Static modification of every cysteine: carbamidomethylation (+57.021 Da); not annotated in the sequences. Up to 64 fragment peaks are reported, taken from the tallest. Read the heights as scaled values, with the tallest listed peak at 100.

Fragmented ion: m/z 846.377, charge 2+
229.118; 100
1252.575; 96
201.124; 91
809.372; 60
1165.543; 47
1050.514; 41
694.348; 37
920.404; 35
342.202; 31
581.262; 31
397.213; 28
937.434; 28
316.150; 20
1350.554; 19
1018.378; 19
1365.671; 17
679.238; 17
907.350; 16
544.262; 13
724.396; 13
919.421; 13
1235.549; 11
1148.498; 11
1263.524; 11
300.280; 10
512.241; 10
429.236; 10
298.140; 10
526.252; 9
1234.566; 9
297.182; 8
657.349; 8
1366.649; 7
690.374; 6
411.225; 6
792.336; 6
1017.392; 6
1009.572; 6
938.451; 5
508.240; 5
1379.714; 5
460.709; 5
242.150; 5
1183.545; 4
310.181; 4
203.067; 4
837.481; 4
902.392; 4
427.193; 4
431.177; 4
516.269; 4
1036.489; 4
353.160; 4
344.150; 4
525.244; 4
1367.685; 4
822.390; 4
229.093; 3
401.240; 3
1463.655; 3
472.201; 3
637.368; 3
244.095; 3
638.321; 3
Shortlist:
* DLLSDLQDIS[Phospho]DSER[Label:13C(6)] (confident, 99%)
Elemental formula: C59[13C]6H109N18O32P | Matched intensity: 80% | Backbone bonds with an ion: 10 of 13
Annotated peaks:
a2	201.124
int(SD)	203.067
b2	229.118
int(LQ)	242.150
int(QD)	244.095
int(LSD-H2O)	298.140
y2	310.181
int(LSD)	316.150
b3	342.202
y3	397.213
a4	401.240
b4-H2O	411.225
b4	429.236
y4	512.241
a5	516.269
b5-H2O	526.252
b5	544.262
y5-H3PO4	581.262
b6	657.349
y5	679.238
y6-H3PO4	694.348
y7-H3PO4	809.372
y7	907.350
y8-H3PO4	937.434
y8-H2O	1017.392
y8-NH3	1018.378
y9-H3PO4	1050.514
y9	1148.498
y10-H3PO4	1165.543
y11-H3PO4	1252.575
y10	1263.524
y11	1350.554
y12-H3PO4	1365.671
y12	1463.655

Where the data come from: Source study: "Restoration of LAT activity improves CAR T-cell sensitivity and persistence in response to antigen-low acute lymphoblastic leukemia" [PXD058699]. Taxon: Homo sapiens. Sample details: strain: Jurkat (CD22BBz CAR clone) co-incubated with NALM6; material: cells; time: 15 min co-incubation; extract: phosphopeptides (TiO2 and Fe-NTA enrichment); fraction: high pH fraction 5. Digestion: trypsin. Fragmentation was carried out by HCD, with Q Exactive HF-X as the instrument.